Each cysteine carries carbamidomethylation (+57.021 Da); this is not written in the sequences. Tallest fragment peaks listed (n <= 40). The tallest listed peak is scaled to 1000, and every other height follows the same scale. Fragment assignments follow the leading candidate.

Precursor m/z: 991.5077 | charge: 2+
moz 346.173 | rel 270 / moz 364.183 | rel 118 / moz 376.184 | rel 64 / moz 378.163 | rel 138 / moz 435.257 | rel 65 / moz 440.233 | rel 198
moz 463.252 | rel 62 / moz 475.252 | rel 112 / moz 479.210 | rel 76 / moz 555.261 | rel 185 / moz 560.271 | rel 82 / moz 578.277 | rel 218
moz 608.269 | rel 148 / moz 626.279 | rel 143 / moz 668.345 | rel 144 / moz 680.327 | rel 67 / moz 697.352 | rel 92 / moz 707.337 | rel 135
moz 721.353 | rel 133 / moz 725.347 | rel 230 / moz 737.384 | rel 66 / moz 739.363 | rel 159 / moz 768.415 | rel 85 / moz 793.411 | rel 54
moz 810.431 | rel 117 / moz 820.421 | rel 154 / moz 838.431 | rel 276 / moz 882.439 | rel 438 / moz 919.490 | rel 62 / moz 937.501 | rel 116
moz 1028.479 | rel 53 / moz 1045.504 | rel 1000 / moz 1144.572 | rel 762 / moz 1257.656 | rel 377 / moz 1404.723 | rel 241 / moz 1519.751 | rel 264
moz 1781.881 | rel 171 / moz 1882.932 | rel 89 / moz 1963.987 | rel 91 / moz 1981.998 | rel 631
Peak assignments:
440.233: y3 +QHR
555.261: y4 +D
668.345: y5 +L
882.439: y7 +DV
1045.504: y8 +Y
1144.572: y9 +V
1257.656: y10 +L
1404.723: y11 +F
1519.751: y12 +D
1781.881: y14 +YV
1882.932: y15 +T
364.183: b3 +VTY
463.252: b4 +V
578.277: b5 +D
725.347: b6 +F
838.431: b7 +L
937.501: b8 +V
1028.479: y8-17
346.173: b3-18
560.271: b5-18
707.337: b6-18
820.421: b7-18
919.490: b8-18
435.257: a4
697.352: a6
810.431: a7
1981.998: precursor
376.184: int(DFL)
378.163: int(YVD)
475.252: int(VDFL)
479.210: int(TYVD)
Sequence: VTYVDFLVYDVLDQHR [99%]
PTMs: none | Elemental formula: C92H136N22O27 | Precursor mass error: +3.2 ppm | Matched intensity: 88% | Source protein: Glutathione S-transferase Mu 2 (Gstm2, P15626) | Protein's organism: Mus musculus | Observed mass: 1981.001 Da | Order not fixed by the main ion series: D10-V11, Q14-R16

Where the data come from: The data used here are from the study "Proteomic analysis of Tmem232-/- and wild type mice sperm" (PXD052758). This sample is of Mus musculus origin. Recorded for this sample: material: sperm from caudal epididymis; time: 8 weeks old; multiplexed genotypes: Tmem232 knockout and wild type. The digest was prepared with trypsin. Measurements were performed with timsTOF Pro as the instrument. Fragments with a clear isotope pattern were recalculated as singly charged ions.